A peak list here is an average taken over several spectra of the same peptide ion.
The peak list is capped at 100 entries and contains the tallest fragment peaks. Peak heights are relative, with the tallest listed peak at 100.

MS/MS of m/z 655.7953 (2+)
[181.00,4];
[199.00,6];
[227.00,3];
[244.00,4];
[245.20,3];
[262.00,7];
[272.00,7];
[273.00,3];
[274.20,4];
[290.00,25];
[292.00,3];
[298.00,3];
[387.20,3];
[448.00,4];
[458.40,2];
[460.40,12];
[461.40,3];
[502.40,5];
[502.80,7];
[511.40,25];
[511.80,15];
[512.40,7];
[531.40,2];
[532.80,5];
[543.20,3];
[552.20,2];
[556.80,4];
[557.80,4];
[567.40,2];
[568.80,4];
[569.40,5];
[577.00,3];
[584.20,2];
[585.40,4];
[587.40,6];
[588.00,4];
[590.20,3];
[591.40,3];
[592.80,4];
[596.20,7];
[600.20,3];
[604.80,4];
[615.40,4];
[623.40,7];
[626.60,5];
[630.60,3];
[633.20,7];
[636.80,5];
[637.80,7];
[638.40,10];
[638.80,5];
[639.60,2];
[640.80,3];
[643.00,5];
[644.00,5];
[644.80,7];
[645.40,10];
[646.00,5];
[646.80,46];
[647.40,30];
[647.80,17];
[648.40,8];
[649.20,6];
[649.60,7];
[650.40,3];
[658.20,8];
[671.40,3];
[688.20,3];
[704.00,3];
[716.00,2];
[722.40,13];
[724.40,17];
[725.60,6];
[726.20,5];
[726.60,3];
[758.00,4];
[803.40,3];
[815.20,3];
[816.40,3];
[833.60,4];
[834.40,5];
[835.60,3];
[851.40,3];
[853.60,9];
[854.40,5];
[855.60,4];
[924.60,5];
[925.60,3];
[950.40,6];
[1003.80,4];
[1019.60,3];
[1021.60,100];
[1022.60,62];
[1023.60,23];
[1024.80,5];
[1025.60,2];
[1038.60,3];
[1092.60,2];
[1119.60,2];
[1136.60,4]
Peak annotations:
1021.60: y8
1022.60: y8 iso1
646.80: parent-H2O^2+
290.00: b2
511.40: y8^2+
724.40: y5
460.40: y3
853.60: y6
623.40: y4
725.60: y5 iso1
587.40: b5
924.60: y7
854.40: y6 iso1
274.20: y2
1136.60: b9
688.20: b6
387.20: b3
461.40: y3 iso1
925.60: y7 iso1
851.40: b7
Call: C[+57.0215]EPAETYWVR, probability 99%
Calculated monoisotopic mass: 1309.5761 Da
Matched intensity: 45%
Bonds covered: 8 of 9
Residues whose order the peaks leave open: C1-E2

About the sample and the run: The biological source of the sample is Danio rerio. The method of fragmentation was CID. Low-resolution MS/MS; allow 0.5 m/z on fragment masses.